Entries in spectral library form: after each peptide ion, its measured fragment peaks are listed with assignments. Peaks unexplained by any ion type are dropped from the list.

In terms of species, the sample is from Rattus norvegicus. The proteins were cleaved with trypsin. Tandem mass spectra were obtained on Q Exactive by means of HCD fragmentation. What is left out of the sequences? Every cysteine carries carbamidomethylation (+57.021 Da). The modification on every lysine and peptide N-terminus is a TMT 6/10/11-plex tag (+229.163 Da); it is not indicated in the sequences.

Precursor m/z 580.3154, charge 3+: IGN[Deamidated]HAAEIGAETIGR
326.6844; 999 = b4(2+),
515.3026; 440 = b3,
703.3728; 380 = y7,
110.0716; 346 = imm H,
362.2028; 339 = b5(2+),
397.7214; 203 = b6(2+),
462.2426; 164 = b7(2+),
816.4570; 162 = y8,
1016.5363; 142 = y10,
945.4991; 120 = y9,
317.6791; 116 = b4-H2O(2+),
652.3612; 103 = b4,
446.2721; 79 = y4,
1087.5737; 72 = y11,
175.1189; 64 = y1,
646.3513; 58 = y6,
353.1985; 48 = b5-H2O(2+),
575.3145; 44 = y5,
388.7161; 35 = b6-H2O(2+),
143.0815; 34 = internal-AA,
232.1403; 33 = y2,
230.1701; 31 = cleaved tag,
400.2755; 31 = b2,
359.1561; 29 = internal-GAET,
215.1138; 28 = y2-NH3,
201.0869; 28 = internal-AE,
927.4884; 27 = y9-H2O,
158.0924; 24 = y1-NH3,
723.3984; 23 = b5,
345.2243; 22 = y3,
115.0868; 22 = internal-AA-CO,
272.1239; 21 = internal-AAE,
215.1390; 21 = internal-TI,
453.2371; 20 = b7-H2O(2+),
209.1033; 20 = internal-HA,
634.3506; 20 = b4-H2O,
343.2543; 20 = b1,
547.2952; 20 = b9(2+),
102.0553; 19 = imm E,
328.1978; 18 = y3-NH3,
923.4786; 18 = b7,
258.1082; 15 = internal-GAE,
187.1442; 14 = internal-TI-CO,
197.1284; 13 = internal-TI-H2O,
794.4357; 12 = b6,
685.3632; 12 = y7-H2O,
315.2594; 11 = a1,
686.3452; 11 = y7-NH3,
371.1921; 11 = internal-AEIG,
173.0920; 11 = internal-AE-CO,
112.0872; 11 = imm R-NH3
Certainty: very strong, 99%

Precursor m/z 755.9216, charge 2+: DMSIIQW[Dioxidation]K
230.1701; 999 = cleaved tag,
563.2692; 664 = b3,
345.1968; 586 = b1,
676.3535; 565 = b4,
376.2756; 370 = y1,
577.3182; 360 = y2-NH3,
789.4368; 346 = b5,
835.4871; 319 = y4,
722.4034; 313 = y3,
917.4971; 232 = b6,
648.3585; 231 = a4,
476.2373; 230 = b2,
594.3449; 186 = y2,
1035.6040; 154 = y6,
448.2428; 134 = a2,
535.2748; 117 = a3,
948.5707; 112 = y5,
1166.6422; 97 = y7,
747.4098; 75 = p-NH3(2+),
761.4412; 73 = a5,
746.9141; 72 = p-H2O(2+),
658.3433; 67 = b4-H2O,
1135.5613; 67 = b7,
705.3760; 66 = y3-NH3,
545.2574; 32 = b3-H2O,
899.4923; 28 = b6-H2O,
201.1233; 22 = internal-SI
Certainty: strong, 90%